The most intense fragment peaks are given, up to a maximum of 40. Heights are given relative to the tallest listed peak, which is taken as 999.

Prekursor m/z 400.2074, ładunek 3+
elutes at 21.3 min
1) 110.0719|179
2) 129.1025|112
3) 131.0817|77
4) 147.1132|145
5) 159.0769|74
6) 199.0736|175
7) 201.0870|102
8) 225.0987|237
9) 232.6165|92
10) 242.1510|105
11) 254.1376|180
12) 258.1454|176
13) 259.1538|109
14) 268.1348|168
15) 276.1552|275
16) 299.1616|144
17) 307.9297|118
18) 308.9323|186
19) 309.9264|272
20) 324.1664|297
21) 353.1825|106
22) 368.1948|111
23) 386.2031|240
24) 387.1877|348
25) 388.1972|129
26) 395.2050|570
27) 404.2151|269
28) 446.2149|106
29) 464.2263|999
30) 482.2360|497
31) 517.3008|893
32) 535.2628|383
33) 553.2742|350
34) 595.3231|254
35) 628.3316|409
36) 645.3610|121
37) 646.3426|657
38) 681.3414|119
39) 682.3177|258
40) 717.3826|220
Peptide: HSVASAQ(+0.98)LQEK
Estimated confidence: high, 99%
Formula: C50H83N15O19
Monoisotopic mass: 1197.5990 Da
Precursor mass error: +1.2 ppm
From protein: Zinc finger CCCH-type with G patch domain-containing protein (ZGPAT, Q8N5A5)
Residues the ladder does not order: H1-S2
Peak labels: b5-H2O (464.2263), y4 (517.3008), y5 (646.3426), b4 (395.2050), b5 (482.2360), y5-H2O (628.3316), b6-H2O (535.2628), b6 (553.2742), y3-NH3 (387.1877), b3 (324.1664), y2 (276.1552), y3 (404.2151), b7 (682.3177), y3-H2O (386.2031), b2 (225.0987), y6 (717.3826), imm H (110.0719), y2-H2O (258.1454), b6-H2O++ (268.1348), y1 (147.1132), y1-H2O (129.1025), y4++ (259.1538), internal LQ (242.1510), internal AQ(+0.98) (201.0870), b5-H2O++ (232.6165), internal AS-CO (131.0817), internal AS (159.0769)

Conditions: Source species: Homo sapiens. The enzyme used for digestion was trypsin. The fragmentation method was HCD.